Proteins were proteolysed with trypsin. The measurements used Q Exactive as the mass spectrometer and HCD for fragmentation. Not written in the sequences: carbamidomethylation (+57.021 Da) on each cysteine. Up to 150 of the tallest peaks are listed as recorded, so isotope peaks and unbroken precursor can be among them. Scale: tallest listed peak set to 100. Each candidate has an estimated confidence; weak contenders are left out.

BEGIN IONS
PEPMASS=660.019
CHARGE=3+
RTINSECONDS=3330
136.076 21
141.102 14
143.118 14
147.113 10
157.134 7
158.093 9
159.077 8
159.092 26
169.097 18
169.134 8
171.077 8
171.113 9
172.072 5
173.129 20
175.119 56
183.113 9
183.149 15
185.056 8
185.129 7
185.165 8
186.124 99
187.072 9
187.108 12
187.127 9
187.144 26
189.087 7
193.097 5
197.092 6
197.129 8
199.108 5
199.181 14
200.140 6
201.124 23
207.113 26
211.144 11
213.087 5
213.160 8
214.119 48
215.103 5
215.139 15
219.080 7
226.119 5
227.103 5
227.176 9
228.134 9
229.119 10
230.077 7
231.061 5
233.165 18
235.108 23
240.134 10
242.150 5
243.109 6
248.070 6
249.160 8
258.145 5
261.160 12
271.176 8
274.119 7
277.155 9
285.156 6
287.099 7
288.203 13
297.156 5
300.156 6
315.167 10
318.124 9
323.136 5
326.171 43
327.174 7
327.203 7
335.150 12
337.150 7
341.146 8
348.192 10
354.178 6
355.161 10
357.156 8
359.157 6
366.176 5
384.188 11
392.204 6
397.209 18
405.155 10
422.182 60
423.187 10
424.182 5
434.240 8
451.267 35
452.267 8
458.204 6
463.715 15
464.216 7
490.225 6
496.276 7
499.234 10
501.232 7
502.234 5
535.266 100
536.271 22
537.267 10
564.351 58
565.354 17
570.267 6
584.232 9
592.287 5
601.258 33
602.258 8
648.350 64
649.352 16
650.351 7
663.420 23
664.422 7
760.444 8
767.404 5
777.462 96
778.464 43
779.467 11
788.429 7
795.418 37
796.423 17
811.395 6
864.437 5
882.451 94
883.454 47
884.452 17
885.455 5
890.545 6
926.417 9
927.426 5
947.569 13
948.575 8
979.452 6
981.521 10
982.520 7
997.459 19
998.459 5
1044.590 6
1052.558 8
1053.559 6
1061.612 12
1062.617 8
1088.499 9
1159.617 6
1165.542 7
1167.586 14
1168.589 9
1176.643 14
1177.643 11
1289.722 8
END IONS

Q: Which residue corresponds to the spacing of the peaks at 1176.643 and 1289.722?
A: A residue mass of 113.084, that of leucine or isoleucine (L/I), matches the observed gap of 113.079.

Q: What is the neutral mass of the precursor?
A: Taking the proton mass 1.00728 off the m/z and then multiplying by 3 gives 1977.035 Da.

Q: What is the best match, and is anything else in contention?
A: NVTSWTLDNGINVLYLR [99%]

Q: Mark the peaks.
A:
136.076	immonium Y
158.093	y1-NH3
159.092	immonium W
175.119	y1
186.124	a2
187.127	a2 M+1
197.092	b2-NH3
214.119	b2
271.176	y2-NH3
285.156	NGI internal
287.099	DNG internal
288.203	y2
297.156	b3-H2O
315.167	b3
327.203	INV internal
384.188	b4-H2O
434.240	y3-NH3
451.267	y3
452.267	y3 M+1
564.351	y4
565.354	y4 M+1
570.267	b5-H2O
663.420	y5
664.422	y5 M+1
777.462	y6
778.464	y6 M+1
779.467	y6 M+2
890.545	y7
947.569	y8
948.575	y8 M+1
1044.590	y9-NH3
1061.612	y9
1062.617	y9 M+1
1088.499	b10
1159.617	y10-NH3
1176.643	y10
1177.643	y10 M+1
1289.722	y11
Probably co-isolated: DDKNQPLDAVSFILSCR/3 at m/z 659.99, with b2 231.061, y2 335.150, b3 359.157, y3 422.182, y4 535.266, b5 601.258, y5 648.350, y6 795.418, b7 811.395, y7 882.451, b8 926.417, y8 981.521, b9 997.459, y9 1052.558, y10 1167.586